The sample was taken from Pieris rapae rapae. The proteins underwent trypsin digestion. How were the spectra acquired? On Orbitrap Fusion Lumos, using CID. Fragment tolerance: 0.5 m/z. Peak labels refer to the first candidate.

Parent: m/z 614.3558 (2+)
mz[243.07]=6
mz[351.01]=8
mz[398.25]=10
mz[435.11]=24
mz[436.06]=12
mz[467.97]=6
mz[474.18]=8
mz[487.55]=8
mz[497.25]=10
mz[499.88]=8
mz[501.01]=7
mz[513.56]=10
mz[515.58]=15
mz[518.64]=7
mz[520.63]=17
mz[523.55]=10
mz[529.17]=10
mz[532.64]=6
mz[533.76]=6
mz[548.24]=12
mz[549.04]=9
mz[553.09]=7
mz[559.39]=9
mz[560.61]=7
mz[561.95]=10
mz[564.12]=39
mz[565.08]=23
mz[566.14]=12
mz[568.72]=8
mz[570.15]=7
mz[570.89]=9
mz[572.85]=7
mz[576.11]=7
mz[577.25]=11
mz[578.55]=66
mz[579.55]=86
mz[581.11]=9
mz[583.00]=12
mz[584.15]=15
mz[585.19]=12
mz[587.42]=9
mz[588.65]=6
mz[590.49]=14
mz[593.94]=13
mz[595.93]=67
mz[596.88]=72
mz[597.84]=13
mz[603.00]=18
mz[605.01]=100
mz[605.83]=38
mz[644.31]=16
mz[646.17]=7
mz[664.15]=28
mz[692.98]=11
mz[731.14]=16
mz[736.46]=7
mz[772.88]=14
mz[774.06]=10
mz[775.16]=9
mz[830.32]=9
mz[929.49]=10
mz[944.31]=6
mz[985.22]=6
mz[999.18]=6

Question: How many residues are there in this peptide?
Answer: 12 amino acid residues.

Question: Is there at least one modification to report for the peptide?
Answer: Negative.

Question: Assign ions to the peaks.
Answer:
474.18,y4
587.42,y5
644.31,y6
731.14,y7
830.32,y8
929.49,y9
529.17,y10^2
398.25,b4
497.25,b5
584.15,b6
570.15,y5-NH3
736.46,b8-H2O
605.01,precursor-H2O^2

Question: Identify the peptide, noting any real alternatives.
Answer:
#1 VAQVVSGLEVAR (near certain)

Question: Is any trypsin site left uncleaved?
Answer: Zero.

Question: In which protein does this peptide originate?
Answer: C-1-tetrahydrofolate synthase, cytoplasmic (PMACD_LOCUS1666, A0A821MJF7, Pieris macdunnoughi), residues 2 to 13.

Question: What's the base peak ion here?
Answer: m/z 605.01, ion precursor-H2O^2, the whole peptide after loss of water.

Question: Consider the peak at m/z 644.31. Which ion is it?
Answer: The annotation at m/z 644.31 is y6, which stands for the last 6 residues (GLEVAR), charge 1+.